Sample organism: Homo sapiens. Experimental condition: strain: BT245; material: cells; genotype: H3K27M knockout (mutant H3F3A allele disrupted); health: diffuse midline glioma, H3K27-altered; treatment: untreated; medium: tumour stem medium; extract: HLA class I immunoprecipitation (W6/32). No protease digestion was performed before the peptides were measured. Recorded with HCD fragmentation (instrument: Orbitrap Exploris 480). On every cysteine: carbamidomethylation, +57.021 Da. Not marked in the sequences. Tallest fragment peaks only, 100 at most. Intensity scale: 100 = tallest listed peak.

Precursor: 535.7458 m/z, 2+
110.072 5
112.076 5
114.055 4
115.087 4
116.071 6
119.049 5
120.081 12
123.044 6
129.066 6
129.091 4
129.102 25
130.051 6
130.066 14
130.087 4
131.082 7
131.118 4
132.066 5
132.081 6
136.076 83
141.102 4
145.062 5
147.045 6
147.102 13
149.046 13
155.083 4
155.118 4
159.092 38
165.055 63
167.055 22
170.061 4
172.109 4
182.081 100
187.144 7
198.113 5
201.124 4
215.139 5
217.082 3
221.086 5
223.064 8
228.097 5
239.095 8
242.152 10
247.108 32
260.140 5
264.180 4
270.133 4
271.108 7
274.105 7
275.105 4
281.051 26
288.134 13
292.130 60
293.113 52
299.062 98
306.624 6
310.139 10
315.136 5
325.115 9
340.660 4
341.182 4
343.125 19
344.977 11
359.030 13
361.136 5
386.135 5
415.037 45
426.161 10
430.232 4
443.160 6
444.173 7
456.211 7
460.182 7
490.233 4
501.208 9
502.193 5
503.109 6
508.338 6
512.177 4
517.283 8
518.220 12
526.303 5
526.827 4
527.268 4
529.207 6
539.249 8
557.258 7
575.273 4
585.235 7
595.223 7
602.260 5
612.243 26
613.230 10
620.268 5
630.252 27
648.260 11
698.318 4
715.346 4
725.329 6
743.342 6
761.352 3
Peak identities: y1 at 182.081, y2 at 310.139, b2 at 288.134, b4 at 460.182, b6 at 648.260, b7 at 761.352, y2-H2O at 292.130, y2-NH3 at 293.113, b5-H2O at 529.207, b6-H2O at 630.252, b7-H2O at 743.342, a2 at 260.140, a6 at 620.268, int(TDG) at 274.105, int(TDGS) at 361.136, int(STLQ) at 430.232, Y immonium at 136.076, W immonium at 159.092
ID: WTDGSTLQY (very strong)
Formula: C48H67N11O17
Calculated monoisotopic mass: 1069.4716 Da
Mass error: +5.0 ppm
Share of listed intensity explained: 35%
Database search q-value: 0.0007
Species: Homo sapiens